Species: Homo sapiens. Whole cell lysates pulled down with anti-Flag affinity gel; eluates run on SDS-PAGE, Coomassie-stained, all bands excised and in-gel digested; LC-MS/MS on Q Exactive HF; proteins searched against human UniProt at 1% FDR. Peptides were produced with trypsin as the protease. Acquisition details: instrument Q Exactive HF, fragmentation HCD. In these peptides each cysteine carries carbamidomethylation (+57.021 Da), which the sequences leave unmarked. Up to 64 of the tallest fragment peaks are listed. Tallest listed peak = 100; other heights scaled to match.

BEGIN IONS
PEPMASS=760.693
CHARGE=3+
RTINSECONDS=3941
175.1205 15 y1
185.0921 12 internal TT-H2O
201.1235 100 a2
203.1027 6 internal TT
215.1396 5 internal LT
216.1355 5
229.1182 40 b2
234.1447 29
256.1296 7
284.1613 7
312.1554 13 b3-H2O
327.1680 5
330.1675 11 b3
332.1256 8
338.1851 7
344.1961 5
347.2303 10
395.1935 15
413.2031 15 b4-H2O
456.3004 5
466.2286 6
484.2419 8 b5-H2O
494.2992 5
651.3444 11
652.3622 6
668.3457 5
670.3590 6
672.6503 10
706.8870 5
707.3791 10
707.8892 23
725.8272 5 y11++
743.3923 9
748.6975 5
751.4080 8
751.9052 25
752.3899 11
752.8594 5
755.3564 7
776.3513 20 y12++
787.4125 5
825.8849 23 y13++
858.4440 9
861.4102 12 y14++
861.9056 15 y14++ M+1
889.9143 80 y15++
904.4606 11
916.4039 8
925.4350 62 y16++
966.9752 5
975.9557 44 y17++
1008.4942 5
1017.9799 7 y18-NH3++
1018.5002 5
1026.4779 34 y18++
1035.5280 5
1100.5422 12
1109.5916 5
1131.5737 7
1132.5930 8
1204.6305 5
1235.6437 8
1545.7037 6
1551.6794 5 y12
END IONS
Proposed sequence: DLTTAGAVTQCYR[Deamidated]DMGARHR (0.65); or DLTTAGAVTQCYRDMGAR[Deamidated]HR (0.20)
Too few site-determining ions to place the modification firmly.
Precursor neutral mass: 2279.057 Da